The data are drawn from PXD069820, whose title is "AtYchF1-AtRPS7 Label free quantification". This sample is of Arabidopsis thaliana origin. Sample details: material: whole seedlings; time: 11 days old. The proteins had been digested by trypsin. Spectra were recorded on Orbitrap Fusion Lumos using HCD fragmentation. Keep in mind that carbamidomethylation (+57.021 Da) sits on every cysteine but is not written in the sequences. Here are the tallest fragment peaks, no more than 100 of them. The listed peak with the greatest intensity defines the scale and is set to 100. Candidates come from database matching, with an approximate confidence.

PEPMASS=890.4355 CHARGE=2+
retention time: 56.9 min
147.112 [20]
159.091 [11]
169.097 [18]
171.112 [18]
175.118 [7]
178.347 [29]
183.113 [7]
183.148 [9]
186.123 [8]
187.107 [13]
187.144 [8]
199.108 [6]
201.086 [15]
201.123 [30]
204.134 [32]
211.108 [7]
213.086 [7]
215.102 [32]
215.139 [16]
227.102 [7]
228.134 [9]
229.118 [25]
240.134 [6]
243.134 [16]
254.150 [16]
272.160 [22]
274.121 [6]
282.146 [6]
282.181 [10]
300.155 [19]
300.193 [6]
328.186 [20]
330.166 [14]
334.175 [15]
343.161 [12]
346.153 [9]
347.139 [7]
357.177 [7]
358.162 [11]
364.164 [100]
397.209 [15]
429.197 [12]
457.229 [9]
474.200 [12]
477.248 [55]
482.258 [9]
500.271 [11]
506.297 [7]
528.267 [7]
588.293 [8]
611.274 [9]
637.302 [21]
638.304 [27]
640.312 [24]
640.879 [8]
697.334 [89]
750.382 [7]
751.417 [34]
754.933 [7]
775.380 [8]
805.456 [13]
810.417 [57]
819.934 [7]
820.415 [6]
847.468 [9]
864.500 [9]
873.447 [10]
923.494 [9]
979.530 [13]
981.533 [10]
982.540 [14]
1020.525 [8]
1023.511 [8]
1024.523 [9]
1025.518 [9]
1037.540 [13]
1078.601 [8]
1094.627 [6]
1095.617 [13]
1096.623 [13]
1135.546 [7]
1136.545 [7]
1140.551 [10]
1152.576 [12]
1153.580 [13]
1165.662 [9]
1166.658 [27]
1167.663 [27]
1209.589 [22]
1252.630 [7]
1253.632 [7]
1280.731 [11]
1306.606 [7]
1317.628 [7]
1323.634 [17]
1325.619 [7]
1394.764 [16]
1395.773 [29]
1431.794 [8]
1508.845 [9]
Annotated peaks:
147.112: y1 +K
204.134: y2 +G
364.164: y3 +C
477.248: y4 +I
640.312: y5 +Y
697.334: y6 +G
810.417: y7 +L
923.494: y8 +I
1037.540: y9 +N
1152.576: y10 +D
1209.589: y11 +G
1323.634: y12 +N
215.102: b2 +VD
328.186: b3 +L
457.229: b4 +E
1140.551: b11
186.123: y2-H2O
346.153: y3-H2O
347.139: y3-NH3
1020.525: y9-NH3
1135.546: y10-NH3
1306.606: y12-NH3
187.107: a2
300.193: a3
334.175: internal LGY
343.161: internal DNI
357.177: internal LEN
358.162: internal DLE
1136.545: y10-NH3 iso1
1153.580: y10 iso1
Suggested sequence: VDLENGDNILGYICGK [confident, 99%]
Mass error: +3.1 ppm
Cleavages seen: 14 of 15
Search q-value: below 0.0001
Neutral mass: 1778.856 Da
Order taken from the database: V1-D2